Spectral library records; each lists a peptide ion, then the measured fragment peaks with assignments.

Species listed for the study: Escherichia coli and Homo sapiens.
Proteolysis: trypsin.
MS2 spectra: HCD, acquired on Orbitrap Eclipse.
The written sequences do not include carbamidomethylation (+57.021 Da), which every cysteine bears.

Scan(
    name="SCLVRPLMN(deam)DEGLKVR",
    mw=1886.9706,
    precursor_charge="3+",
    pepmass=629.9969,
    peaks=[(105.0658, 7.5), (110.0712, 15.0), (120.0807, 5.0), (129.1022, 14.2), (140.1069, 7.5), (157.1335, 10.1), (159.0916, 9.1), (175.1189, 11.3, "y1"), (185.1284, 24.6), (187.1441, 15.6), (199.1805, 5.0), (204.1343, 9.1), (213.0329, 6.4), (220.0750, 5.2, "a2"), (248.0700, 18.3, "b2"), (253.1911, 5.0), (270.1450, 6.2), (272.1755, 5.7), (298.2126, 10.4), (299.1717, 6.5), (300.1710, 7.7), (331.1978, 7.7), (338.1613, 9.4), (342.2137, 8.0, "y6-H2O²⁺"), (351.2189, 6.7, "y6²⁺"), (356.1718, 21.4), (361.1541, 5.0, "b3"), (402.2821, 5.9, "y3"), (408.7325, 6.2, "y7²⁺"), (466.2468, 7.2, "y8²⁺"), (473.2070, 6.0), (481.7205, 4.9), (489.2417, 13.9), (512.2674, 5.1), (521.2722, 21.6), (560.2791, 13.9), (572.3881, 10.3, "y5"), (585.3351, 5.9), (602.2827, 6.1), (616.3242, 5.6, "b5"), (628.3359, 17.8), (661.3260, 35.4), (676.3407, 11.9), (701.4302, 11.5, "y6"), (701.8705, 7.5), (714.8784, 15.2, "y12²⁺"), (747.3786, 20.1), (764.4190, 30.1, "y13²⁺"), (776.3527, 64.8), (780.3909, 5.0), (805.9289, 6.6), (816.4567, 10.0, "y7"), (820.9606, 56.4, "y14²⁺"), (826.4602, 10.9, "b7"), (904.4761, 42.3), (931.4873, 22.5, "y8"), (957.4459, 5.7), (962.4313, 100.0), (1018.5873, 6.8), (1045.5409, 24.3), (1056.5081, 5.0), (1075.5148, 21.5), (1146.5511, 10.2), (1187.5518, 7.8, "b10")]
)
Confidence: 99%

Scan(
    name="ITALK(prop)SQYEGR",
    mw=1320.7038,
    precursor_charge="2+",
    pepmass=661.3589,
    peaks=[(89.0709, 4.5), (101.0709, 5.9, "immonium Q"), (110.0713, 2.5), (120.0807, 7.2), (129.1022, 7.8), (136.0757, 10.6, "immonium Y"), (140.1069, 12.5), (147.1128, 4.2), (157.1335, 3.8), (166.0499, 4.6), (172.1080, 3.1), (175.1190, 10.9, "y1"), (181.5461, 3.7), (183.0764, 25.9), (187.1441, 8.0, "a2"), (197.1285, 9.4, "b2-H2O"), (200.1029, 100.0), (201.1235, 2.8), (215.1391, 7.5, "b2"), (216.0980, 3.5), (219.1130, 2.6), (223.1077, 2.9), (232.1404, 6.2, "y2"), (233.1650, 7.0), (246.1562, 18.2), (258.1449, 2.6), (261.1584, 8.7), (268.1658, 15.2, "b3-H2O"), (286.1765, 4.0, "b3"), (298.2130, 2.7), (313.1872, 21.8), (360.1992, 15.9), (361.1510, 3.9, "internal SQY-H2O"), (361.1832, 9.2, "y3"), (369.2497, 2.9, "internal ALK(prop)"), (379.1618, 4.4, "internal SQY"), (462.2331, 3.4, "y7²⁺"), (470.2984, 3.4, "internal TALK(prop)"), (475.2263, 6.2), (478.2307, 2.5), (524.2470, 4.5, "y4"), (527.7805, 2.6), (546.2889, 5.8), (574.2942, 5.5), (643.3852, 5.8), (652.3052, 4.6, "y5"), (675.3421, 21.6), (732.3525, 10.4), (739.3367, 36.0, "y6"), (773.3456, 2.8), (790.3690, 29.9), (819.4465, 6.7), (844.3860, 3.2), (845.4351, 13.9), (861.4056, 40.8), (923.4572, 24.4, "y7"), (944.5035, 8.1, "b8-NH3"), (990.4644, 2.5), (991.4554, 3.3), (1008.4739, 54.7), (1036.5414, 11.5, "y8"), (1107.5768, 15.4, "y9"), (1121.5569, 27.1), (1208.6234, 4.1, "y10")]
)
Confidence: 90%